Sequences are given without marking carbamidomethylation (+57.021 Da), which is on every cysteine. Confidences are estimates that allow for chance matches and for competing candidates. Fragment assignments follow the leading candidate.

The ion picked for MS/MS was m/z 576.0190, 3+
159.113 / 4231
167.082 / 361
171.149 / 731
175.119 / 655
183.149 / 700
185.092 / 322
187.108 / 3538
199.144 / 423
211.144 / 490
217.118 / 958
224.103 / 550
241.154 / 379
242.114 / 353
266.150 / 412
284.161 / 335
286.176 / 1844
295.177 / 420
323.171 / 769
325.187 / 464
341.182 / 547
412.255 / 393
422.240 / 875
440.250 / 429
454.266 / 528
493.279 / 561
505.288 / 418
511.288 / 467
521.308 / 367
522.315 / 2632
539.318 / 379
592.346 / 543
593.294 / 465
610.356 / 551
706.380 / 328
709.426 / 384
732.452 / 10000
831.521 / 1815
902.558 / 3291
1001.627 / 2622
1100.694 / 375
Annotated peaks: 175.12 (y1 +R), 522.32 (y4 +PLH), 732.45 (y6 +PL), 831.52 (y7 +V), 902.56 (y8 +A), 1001.63 (y9 +V), 1100.69 (y10 +V), 187.11 (b2 +SV), 286.18 (b3 +V), 539.32 (b6 +VGP), 505.29 (y4-NH3), 521.31 (b6-H2O), 159.11 (a2), 167.08 (internal PS-H2O), 171.15 (internal VV-CO), 183.15 (internal PL-CO), 185.09 (internal PS), 199.14 (internal VV), 211.14 (internal PL), 224.10 (internal GPS-H2O), 242.11 (internal GPS), 266.15 (internal PSV-H2O), 284.16 (internal PSV), 341.18 (internal VGPS), 454.27 (internal PSVVA)
Proposed peptides:
1. SVVVGPSVVAVPLPLHR (confidence 0.99)
Modifications: none | Calculated monoisotopic mass: 1725.0301 Da | Error: +2.9 ppm | Matched intensity: 83% | Bonds covered: 10 of 16 | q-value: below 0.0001 | From protein: Alpha-2-HS-glycoprotein (AHSG, P12763) | Taxon: Bos taurus | Order not fixed by the main ion series: S1-V2, V4-P6, P12-L13, P14-H16

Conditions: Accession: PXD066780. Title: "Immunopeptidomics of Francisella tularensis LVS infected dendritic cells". The experiment did not involve protease digestion of the sample. The data come from Q Exactive.